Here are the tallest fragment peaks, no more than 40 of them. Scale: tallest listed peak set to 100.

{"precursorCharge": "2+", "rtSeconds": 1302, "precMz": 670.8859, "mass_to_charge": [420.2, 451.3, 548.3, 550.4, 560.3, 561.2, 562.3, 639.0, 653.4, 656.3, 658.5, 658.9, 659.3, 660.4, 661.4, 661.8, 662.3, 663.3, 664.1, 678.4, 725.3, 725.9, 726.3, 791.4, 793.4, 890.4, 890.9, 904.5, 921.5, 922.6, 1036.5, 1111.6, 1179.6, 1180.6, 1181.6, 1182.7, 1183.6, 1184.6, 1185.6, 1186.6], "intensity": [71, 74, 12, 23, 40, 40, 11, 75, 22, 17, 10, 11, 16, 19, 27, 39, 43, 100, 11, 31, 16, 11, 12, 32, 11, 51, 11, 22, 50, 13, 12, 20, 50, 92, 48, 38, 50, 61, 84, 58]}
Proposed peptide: REFVMQVK[TMTpro] - 0.95
Modified residues: a TMTpro tag on K8; Theoretical neutral mass: 1339.7607 Da; Precursor mass error: -2.6 ppm; Bonds covered: 4 of 7; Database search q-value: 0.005; Observed mass: 1339.757 Da
Fragment matches: 451.3 [y1+] | 550.4 [y2+] | 660.4 [y3-H2O+] | 661.4 [y3-NH3+] | 661.8 [precursor-H2O++] | 663.3 [b5+] | 664.1 [b5+ 13C] | 678.4 [y3+] | 791.4 [b6+] | 890.4 [b7+] | 1184.6 [y7+]

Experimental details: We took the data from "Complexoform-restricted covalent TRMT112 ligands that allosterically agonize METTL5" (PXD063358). Sample species: Homo sapiens. Sample conditions: strain: Ramos; material: cells; extract: streptavidin enrichment of probe-labelled proteins (protein-directed ABPP); method: TMT multiplex, MS3, Orbitrap; multiplexed conditions: DMSO or competitors FWG-1A, FWG-1B, FWG-2A, FWG-2B (50 µM, 3 h) followed by alkyne probes FWG-3A, FWG-3B, FWG-4A, FWG-4B (10 µM, 1 h); fraction: 04. Digestion of the proteins employed trypsin. Fragment ions were generated by CID. Expect fragment mass errors of up to 0.5 m/z.